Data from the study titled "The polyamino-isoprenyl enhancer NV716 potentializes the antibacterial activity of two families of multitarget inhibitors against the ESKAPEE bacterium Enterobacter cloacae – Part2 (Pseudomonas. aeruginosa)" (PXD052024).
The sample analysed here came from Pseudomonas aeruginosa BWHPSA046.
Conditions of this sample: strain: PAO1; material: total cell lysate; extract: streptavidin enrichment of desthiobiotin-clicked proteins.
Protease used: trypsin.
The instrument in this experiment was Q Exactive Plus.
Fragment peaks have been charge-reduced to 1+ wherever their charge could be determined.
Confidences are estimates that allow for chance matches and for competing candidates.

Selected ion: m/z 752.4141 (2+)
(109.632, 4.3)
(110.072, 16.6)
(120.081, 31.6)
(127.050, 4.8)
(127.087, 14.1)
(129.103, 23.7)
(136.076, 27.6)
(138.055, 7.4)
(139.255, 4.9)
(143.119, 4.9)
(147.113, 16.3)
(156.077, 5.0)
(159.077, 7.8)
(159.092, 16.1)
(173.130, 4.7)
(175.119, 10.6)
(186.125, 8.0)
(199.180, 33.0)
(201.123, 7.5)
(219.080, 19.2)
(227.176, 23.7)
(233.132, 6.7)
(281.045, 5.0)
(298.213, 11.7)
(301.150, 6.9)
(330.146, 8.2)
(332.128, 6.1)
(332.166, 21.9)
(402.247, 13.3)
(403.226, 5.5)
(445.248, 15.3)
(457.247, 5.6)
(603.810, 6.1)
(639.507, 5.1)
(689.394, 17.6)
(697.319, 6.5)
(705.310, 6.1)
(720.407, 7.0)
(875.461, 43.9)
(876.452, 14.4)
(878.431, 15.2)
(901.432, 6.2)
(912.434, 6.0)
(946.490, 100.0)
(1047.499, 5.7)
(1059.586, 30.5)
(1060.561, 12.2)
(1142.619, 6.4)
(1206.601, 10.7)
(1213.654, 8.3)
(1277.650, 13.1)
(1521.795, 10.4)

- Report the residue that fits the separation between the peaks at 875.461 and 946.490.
  Peak-to-peak difference 71.029; matches alanine (A), residue mass 71.037.

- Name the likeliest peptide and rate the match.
  LLAM[Oxidation]LAE[Carbamidomethyl]TSVGGLR [highly likely, 90%]

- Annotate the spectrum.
  m/z 175.12: y1 +R
m/z 402.25: y4 +GGL
m/z 689.39: y7 +TSV
m/z 875.46: y8 +E[Carbamidomethyl]
m/z 946.49: y9 +A
m/z 1059.59: y10 +L
m/z 1206.60: y11 +M[Oxidation]
m/z 603.81: y11^2
m/z 1277.65: y12 +A
m/z 227.18: b2 +LL
m/z 298.21: b3 +A
m/z 445.25: b4 +M[Oxidation]
m/z 1142.62: y11-CH4SO
m/z 1213.65: y12-CH4SO
m/z 199.18: a2
m/z 219.08: AM[Oxidation] internal
m/z 301.15: SVGG internal
m/z 332.17: LAM[Oxidation] internal

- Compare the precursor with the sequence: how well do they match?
  The calculated m/z is 752.4136, so the error is +0.7 ppm.

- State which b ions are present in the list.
  b2, b3 and b4.

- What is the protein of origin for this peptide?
  Biotin carboxylase (F7R07_16550, A0A643I4R2), residues 410 to 423; it is shared, with other genes numbering 8.

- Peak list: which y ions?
  y1, y4, y7, y8, y9, y10, y11 and y12.